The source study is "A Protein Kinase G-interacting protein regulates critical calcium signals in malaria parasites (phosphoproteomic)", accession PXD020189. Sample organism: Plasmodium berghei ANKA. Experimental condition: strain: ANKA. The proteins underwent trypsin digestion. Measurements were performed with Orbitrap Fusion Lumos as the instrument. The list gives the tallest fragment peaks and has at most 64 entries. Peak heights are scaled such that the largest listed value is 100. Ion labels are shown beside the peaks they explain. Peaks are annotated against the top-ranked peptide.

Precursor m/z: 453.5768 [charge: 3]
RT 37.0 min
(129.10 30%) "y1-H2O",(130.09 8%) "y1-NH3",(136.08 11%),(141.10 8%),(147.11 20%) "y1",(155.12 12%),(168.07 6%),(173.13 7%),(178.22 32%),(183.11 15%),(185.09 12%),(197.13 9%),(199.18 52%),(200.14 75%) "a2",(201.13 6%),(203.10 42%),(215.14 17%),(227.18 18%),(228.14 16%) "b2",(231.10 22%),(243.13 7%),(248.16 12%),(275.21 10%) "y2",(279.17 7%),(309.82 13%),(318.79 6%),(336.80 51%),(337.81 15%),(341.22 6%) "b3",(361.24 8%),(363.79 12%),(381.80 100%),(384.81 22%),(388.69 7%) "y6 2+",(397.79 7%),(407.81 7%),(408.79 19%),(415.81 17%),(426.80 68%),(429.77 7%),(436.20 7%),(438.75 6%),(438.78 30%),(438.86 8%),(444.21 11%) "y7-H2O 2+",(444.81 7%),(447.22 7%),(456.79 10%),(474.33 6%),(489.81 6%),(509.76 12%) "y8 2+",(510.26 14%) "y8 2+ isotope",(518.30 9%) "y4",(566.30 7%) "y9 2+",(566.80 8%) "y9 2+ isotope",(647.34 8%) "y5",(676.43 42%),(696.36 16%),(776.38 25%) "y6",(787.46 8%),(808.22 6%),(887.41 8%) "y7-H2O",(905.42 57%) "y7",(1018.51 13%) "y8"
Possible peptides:
  NILIEEENEKK - firm, 99%
Molecular formula: C58H99N15O22; Calculated mass: 1357.7089 Da; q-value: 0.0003; Taxon: Plasmodium berghei; Neutral mass: 1357.709 Da; Residues the ladder does not order: N1-I2, N8-E9